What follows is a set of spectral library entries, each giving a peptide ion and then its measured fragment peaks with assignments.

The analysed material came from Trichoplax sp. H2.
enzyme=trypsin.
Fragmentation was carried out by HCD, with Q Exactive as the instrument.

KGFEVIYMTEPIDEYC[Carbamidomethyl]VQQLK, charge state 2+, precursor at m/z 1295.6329
183.148=34
205.096=83 GF internal
230.113=155
240.095=38
257.121=34 QQ internal
260.195=95 y2
333.190=42 b3
334.138=198 GFE internal
370.244=90 y3-H2O
371.226=129 y3-NH3
376.183=50 FEV internal
388.254=156 y3
433.209=190 GFEV internal
444.220=112 b4-H2O
455.213=32 EPID internal
462.232=177 b4
498.300=51 y4-H2O
499.286=140 y4-NH3
516.312=266 y4
533.306=182 a5
543.289=92 b5-H2O
561.300=514 b5
575.312=43
615.380=189 y5
646.387=242 a6
656.374=79 b6-H2O
674.383=856 b6
724.362=85
775.408=185 y6
809.447=100 a7
837.447=473 b7
938.471=149 y7
968.485=507 b8
970.469=35
1024.492=34
1025.513=33
1067.517=261 y8
1069.529=238 b9
1180.573=171 b10-H2O
1182.540=110 y9
1198.576=489 b10
1286.617=46 precursor-H2O 2+
1287.121=208 precursor-NH3 2+
1287.606=169
1392.674=999 y11
1408.716=36 b12
1413.711=32
1503.721=34 y12-H2O
1521.714=247 y12
1622.768=484 y13
1653.761=35
1753.810=347 y14
1815.832=40 b15
1816.849=81 b15 13C
1898.832=40
1916.879=542 y15
1918.839=187
1976.873=38
2029.977=165
2030.949=213
2074.938=47 b17
2075.912=82
2129.031=71 y17
2204.005=46
Confidence: 99%

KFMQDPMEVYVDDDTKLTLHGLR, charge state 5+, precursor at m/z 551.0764
195.085=269 HG internal
199.178=158
201.104=63
201.122=449 EV-CO internal
213.084=61 DP internal
215.138=69 LT internal
217.132=66
222.085=78
229.116=166 EV internal
235.143=910 VY-CO internal
239.112=515
241.644=84 y4 2+
244.090=64 QD internal
244.163=71
260.194=188
261.088=67 ME internal
263.136=305 VY internal
308.167=185 LHG internal
345.222=311 y3
352.194=227 TLH internal
358.139=199 PME internal
374.169=170 b6 2+
447.130=70 DDDT internal
450.736=68
455.251=73
461.907=91 y12 3+
482.281=328 y4
491.285=65
494.931=79 y13 3+
495.266=98 y13 3+ 13C
518.237=71 b4-NH3
519.819=98 y9 2+
533.281=579
534.263=305
545.247=91 b9-NH3 2+
549.282=95 y14 3+
577.328=188 y10 2+
595.362=175 y5
615.289=165
632.279=200 b5-H2O
634.847=314 y11 2+
650.291=586 b5
662.820=66
676.317=72
683.349=76 y12-H2O 2+
683.851=82 y12-NH3 2+
688.312=69
692.361=999 y12 2+
696.414=367 y6
729.380=181
741.894=512 y13 2+
743.384=60
744.408=253
747.340=94 b6
750.462=157
787.378=86
809.488=344 y7
823.419=187 y14 2+
823.924=324 y14 2+ 13C
863.554=276
878.378=236 b7
900.470=187
987.504=94
1007.427=168 b8
Confidence: 99%

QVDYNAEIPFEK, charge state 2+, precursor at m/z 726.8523
101.071=71 a1
110.071=57
120.081=263 immonium F
129.102=521 y1-H2O
130.086=205 y1-NH3
136.076=606 immonium Y
143.118=233
147.113=336 y1
159.092=56
171.112=227
175.119=68
183.113=263
183.148=276
187.144=150
197.129=58
200.139=550 a2
201.125=133
211.108=72 b2-NH3
211.144=156
218.150=196
228.135=262 b2
234.124=138
240.134=193
242.149=433
258.145=229 y2-H2O
262.119=119
276.156=119 y2
283.141=60
284.122=259
300.155=128
325.151=77 b3-H2O
331.233=328
337.150=74
341.218=70
369.214=77
374.169=135 PFE internal
397.208=511
460.279=66
468.244=271
482.298=196
510.291=511
517.298=359
520.275=999 y4
553.335=247
581.329=443
591.275=58
599.340=150
614.352=485
633.359=152 y5
674.278=72 b6-NH3
709.424=735
717.847=193 precursor-H2O 2+
762.410=71 y6
764.341=161
833.436=140 y7
863.414=81
915.424=132 b8-H2O
947.478=148 y8
1010.471=172
1078.336=65
1111.533=246
1211.593=60
1225.569=198 y10
1241.618=74
Confidence: 99%

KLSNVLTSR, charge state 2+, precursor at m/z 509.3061
72.081=134 immonium V
74.061=17 immonium T
83.061=15
84.045=39
84.081=860 immonium K-NH3
84.087=19
86.097=426 immonium L/I
86.102=18
86.270=23
87.056=39 immonium N
96.754=21
96.760=21
101.107=71 a1
102.055=22
110.071=509
112.088=17 immonium R-NH3
120.080=44
129.102=999
130.086=132
133.043=20
136.076=307
143.117=19
147.113=204
158.092=16 y1-NH3
166.061=74
171.112=22
175.119=146 y1
185.165=21
187.108=37
197.164=73
201.123=14
209.139=21
220.106=19
224.175=48 b2-H2O
225.159=39 b2-NH3
237.135=132
242.186=67 b2
245.125=17 y2-NH3
253.093=92
262.150=44 y2
363.198=43 y3
371.186=17
459.750=79
466.665=16
476.283=118 y4
476.736=139
500.303=33 precursor-H2O 2+
500.797=104 precursor-NH3 2+
567.690=18
575.349=65 y5
643.323=18
648.853=15
653.367=54
682.224=51
689.388=57 y6
693.273=20
700.372=19
757.269=18
764.401=16
776.424=424 y7
781.431=95
782.422=42
815.396=48
889.509=187 y8
Confidence: 99%

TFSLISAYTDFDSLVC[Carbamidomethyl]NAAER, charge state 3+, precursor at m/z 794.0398
173.127=126 SL-CO internal
175.118=295 y1
201.122=134 SL internal
214.117=125
221.127=371 a2
235.107=62 FS internal
242.185=61
243.132=67
244.091=73
249.122=191 b2
260.195=301
263.101=60 DF internal
304.160=121 y2
318.144=254 b3-H2O
336.153=162 b3
345.156=64
346.118=66 C[Carbamidomethyl]NA internal
359.262=61
360.656=74 y6 2+
375.196=156 y3
403.232=65
410.190=65 y7 2+
413.218=58
422.118=152
431.226=225 b4-H2O
436.717=62
446.233=99 y4
449.239=95 b4
473.307=113
493.257=121
521.185=95
557.778=99
560.275=281 y5
562.319=69 b5
571.284=70
578.207=125
614.340=105
614.798=80
653.322=70
658.366=87
664.334=155
703.285=70 y6-NH3
715.437=56
720.304=999 y6
727.371=57
734.363=117
743.389=101
785.416=164
819.373=733 y7
844.457=58
872.417=199
897.427=176
932.458=155 y8
985.498=115
1019.485=185 y9
1067.530=229
1114.548=199
1129.604=65
1134.512=190 y10
1228.594=274
1299.668=120
1327.665=256
1396.610=59 y12
1440.737=140
Confidence: 99%